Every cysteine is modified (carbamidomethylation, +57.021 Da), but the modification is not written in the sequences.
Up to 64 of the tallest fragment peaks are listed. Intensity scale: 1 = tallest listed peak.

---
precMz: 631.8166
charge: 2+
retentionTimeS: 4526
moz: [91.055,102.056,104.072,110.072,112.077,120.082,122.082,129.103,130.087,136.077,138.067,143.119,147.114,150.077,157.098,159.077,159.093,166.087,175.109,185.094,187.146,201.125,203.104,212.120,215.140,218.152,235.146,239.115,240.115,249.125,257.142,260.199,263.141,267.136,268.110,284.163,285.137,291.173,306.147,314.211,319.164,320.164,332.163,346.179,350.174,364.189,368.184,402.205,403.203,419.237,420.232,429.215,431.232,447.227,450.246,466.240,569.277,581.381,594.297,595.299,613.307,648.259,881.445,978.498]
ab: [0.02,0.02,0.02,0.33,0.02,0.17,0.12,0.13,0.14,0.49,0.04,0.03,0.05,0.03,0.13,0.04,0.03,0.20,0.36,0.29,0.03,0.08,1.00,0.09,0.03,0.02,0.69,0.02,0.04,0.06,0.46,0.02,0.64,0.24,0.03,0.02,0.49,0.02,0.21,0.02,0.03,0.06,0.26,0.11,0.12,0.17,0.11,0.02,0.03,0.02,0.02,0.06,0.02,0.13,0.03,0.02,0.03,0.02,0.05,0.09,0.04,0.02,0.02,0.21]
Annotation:
b2: 285.137
a2: 257.142
immonium H: 110.072
internal-FPS: 332.163
y9: 978.498
immonium F: 120.082
y1-NH3: 130.087
y1-H2O: 129.103
y2-NH3: 201.125
y1: 147.114
y2: 218.152
y3-NH3: 314.211
y8: 881.445
Match: HFPSFSNDLAK - probable, 90%
Modifications: none
Monoisotopic mass: 1261.6091 Da
Intensity explained: 28%
Cleavages seen: 4 of 10
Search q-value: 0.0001
Precursor neutral mass: 1261.619 Da
Residues the ladder does not order: H1-F2, S4-L9

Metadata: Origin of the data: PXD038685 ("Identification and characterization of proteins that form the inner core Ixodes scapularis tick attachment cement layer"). The study covers Ixodes scapularis and Oryctolagus cuniculus. The study identifies proteins forming the inner core layer of Ixodes scapularis attachment cement, aiming to find targets whose disruption would prevent tick feeding. Cement was isolated by laser-capture microdissection from cryosections of rabbit skin biopsies at sites where adult female ticks had been attached for 6 h or 24 h, and proteins were identified by LC-MS/MS, with unfed tick mouthparts used for comparison. Sample conditions: extract: urea protein extract, trypsin digest. Enzyme: trypsin. The peptides were measured on Q Exactive HF.